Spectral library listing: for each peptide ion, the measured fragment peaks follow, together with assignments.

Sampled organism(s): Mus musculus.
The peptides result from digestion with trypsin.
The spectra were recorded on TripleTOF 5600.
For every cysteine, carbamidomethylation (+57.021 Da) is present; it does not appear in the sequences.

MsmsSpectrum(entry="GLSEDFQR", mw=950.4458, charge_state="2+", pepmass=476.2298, mz=[143.118, 171.111, 175.121, 189.081, 217.077, 226.144, 240.139, 258.145, 286.152, 301.178, 332.107, 382.174, 391.175, 403.236, 423.722, 440.903, 447.727, 450.250, 467.222, 479.203, 541.273, 560.310, 565.268, 584.212, 591.302, 591.817, 628.305, 631.325, 647.280, 649.310, 694.315, 712.379, 763.353, 772.411, 777.323, 778.872, 781.342, 915.411, 1084.562], intensity=[12, 11, 4, 2, 4, 2, 2, 3, 3, 2, 2, 6, 14, 3, 2, 4, 2, 12, 19, 3, 2, 2, 28, 2, 3, 6, 2, 3, 2, 3, 29, 2, 5, 2, 2, 2, 100, 4, 3], assignment=["a2", "b2", "y1", "", "", "", "b3-H2O", "b3", "y2-NH3", "", "internal SED", "y6-H2O++", "y6++", "", "", "", "y7++", "y3", "prec-H2O++", "", "", "", "y4", "", "", "", "", "", "", "", "y5", "", "", "", "", "", "y6", "", ""])
Posterior probability: 99%